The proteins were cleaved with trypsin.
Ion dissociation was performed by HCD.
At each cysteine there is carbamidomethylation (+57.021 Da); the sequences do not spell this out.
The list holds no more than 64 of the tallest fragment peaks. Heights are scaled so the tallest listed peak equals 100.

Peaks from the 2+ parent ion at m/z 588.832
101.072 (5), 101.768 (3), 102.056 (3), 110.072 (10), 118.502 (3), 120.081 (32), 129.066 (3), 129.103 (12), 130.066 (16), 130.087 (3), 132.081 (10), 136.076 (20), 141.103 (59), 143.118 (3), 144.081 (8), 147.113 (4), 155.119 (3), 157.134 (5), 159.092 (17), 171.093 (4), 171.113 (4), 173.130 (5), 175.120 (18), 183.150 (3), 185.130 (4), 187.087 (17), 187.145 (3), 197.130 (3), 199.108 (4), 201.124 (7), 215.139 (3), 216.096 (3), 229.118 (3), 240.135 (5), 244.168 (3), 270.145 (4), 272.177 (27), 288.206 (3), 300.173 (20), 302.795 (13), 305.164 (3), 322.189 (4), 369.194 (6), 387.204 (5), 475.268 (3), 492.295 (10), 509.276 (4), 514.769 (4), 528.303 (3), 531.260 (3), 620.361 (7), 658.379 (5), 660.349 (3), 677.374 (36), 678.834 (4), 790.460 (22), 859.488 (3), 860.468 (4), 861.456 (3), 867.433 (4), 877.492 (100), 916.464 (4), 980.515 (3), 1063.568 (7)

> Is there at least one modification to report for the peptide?
Nope.

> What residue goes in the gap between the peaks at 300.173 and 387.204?
The gap equals 87.031 and corresponds to serine (S), which has a residue mass of 87.032.

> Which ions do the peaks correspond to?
{"877.492": "y8", "677.374": "y6", "120.081": "imm F", "272.177": "a2", "790.460": "y7", "300.173": "b2", "175.120": "y1", "159.092": "imm W", "492.295": "y4", "620.361": "y5", "201.124": "int SL", "1063.568": "y9", "369.194": "b3-H2O", "387.204": "b3", "101.072": "imm Q", "173.130": "int SL-CO", "322.189": "y2", "171.113": "int LG", "860.468": "y8-NH3", "859.488": "y8-H2O", "660.349": "y6-NH3", "475.268": "y4-NH3", "143.118": "int LG-CO", "305.164": "y2-NH3"}

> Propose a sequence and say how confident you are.
LWSLGQGIFR, almost certain